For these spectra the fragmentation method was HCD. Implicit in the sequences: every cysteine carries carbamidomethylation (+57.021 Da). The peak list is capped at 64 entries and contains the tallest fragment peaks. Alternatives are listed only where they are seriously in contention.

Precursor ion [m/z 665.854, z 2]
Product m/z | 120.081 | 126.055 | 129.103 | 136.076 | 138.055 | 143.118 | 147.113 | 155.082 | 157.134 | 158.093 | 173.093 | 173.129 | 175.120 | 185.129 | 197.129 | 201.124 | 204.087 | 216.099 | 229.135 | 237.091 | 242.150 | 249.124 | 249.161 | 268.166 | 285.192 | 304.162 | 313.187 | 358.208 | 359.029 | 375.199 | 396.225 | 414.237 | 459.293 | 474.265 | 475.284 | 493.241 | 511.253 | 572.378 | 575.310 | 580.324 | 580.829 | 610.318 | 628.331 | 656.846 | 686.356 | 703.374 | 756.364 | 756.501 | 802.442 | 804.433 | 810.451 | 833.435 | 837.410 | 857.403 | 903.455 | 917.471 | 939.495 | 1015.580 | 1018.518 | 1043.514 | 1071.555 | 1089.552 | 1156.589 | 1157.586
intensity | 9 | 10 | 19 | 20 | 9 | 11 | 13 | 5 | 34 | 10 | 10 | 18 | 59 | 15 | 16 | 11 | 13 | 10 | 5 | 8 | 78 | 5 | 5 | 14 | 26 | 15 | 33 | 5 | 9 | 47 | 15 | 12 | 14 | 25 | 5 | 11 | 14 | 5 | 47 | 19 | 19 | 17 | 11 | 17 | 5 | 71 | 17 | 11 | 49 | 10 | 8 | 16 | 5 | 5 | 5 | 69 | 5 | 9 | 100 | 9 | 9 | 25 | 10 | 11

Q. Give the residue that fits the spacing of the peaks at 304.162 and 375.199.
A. The distance between the peaks is 71.037, which fits the residue mass of alanine (A), 71.037.

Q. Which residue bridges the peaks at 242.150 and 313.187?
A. The distance between the peaks is 71.037, which fits the residue mass of alanine (A), 71.037.

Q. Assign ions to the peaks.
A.
155.082  internal-AT-H2O
157.134  internal-LA-CO
158.093  y1-NH3
173.093  internal-AT
173.129  internal-TV-CO
175.120  y1
185.129  internal-LA
201.124  internal-TV
242.150  b3
285.192  a4
304.162  y2
313.187  b4
375.199  y3
396.225  b5-H2O
414.237  b5
474.265  y4
511.253  b6-H2O
575.310  y5
610.318  b7-H2O
628.331  b7
656.846  parent-H2O++
703.374  y6
802.442  y7
917.471  y8
1018.518  y9
1071.555  y10-H2O
1089.552  y10
1156.589  b12
1157.586  b12 iso1

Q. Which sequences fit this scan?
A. AGLATDVQTVAQ(+0.98)R, 99%